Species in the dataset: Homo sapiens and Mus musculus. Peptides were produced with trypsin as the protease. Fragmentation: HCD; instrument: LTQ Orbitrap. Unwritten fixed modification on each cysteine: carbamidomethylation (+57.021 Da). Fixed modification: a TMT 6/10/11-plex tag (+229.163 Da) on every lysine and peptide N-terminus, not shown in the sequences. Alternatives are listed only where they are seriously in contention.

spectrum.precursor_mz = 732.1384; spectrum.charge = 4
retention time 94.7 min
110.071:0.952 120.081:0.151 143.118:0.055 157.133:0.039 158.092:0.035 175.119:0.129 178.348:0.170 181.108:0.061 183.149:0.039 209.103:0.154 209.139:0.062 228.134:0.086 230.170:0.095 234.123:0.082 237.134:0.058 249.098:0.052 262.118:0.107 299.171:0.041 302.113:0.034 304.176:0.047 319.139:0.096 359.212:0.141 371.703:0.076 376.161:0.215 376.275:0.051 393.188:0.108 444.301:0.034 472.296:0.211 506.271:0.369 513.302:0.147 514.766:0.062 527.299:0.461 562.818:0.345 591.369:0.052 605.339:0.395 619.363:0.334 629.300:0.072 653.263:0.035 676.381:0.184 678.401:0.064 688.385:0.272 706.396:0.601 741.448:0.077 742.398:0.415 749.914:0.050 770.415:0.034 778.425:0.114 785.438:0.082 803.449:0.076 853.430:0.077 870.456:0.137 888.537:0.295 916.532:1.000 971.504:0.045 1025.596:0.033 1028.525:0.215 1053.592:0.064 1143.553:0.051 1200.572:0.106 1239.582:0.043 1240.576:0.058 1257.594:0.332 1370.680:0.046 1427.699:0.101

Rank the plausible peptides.
* ELFSPLHALNFGIGGDGTQHVLW[Dioxidation]R - 0.90

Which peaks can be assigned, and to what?
imm H (110.071) | imm F (120.081) | y1-NH3 (158.092) | y1 (175.119) | HA-CO internal (181.108) | HA internal (209.103) | HV-CO internal (209.139) | LN internal (228.134) | whole tag (230.170) | NF-CO internal (234.123) | HV internal (237.134) | NF internal (262.118) | ALN internal (299.171) | NFG internal (319.139) | b1 (359.212) | y5^2 (371.703) | y2-NH3 (376.161) | y2 (393.188) | a2 (444.301) | b2 (472.296) | y3 (506.271) | y8^2 (514.766) | b7^2 (527.299) | b8^2 (562.818) | a3 (591.369) | y4 (605.339) | b3 (619.363) | y11^2 (629.300) | b10^2 (676.381) | a4 (678.401) | b4-H2O (688.385) | b4 (706.396) | y5 (742.398) | b11^2 (749.914) | b12^2 (778.425) | b5-H2O (785.438) | b5 (803.449) | y6-NH3 (853.430) | y6 (870.456) | a6 (888.537) | b6 (916.532) | y7 (971.504) | a7 (1025.596) | y8 (1028.525) | b7 (1053.592) | y9 (1143.553) | y10 (1200.572) | y11-H2O (1239.582) | y11-NH3 (1240.576) | y11 (1257.594) | y12 (1370.680) | y13 (1427.699)

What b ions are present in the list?
b1, b2, b3, b4, b5, b6, b7, b8, b10, b11 and b12.

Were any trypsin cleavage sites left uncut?
Zero.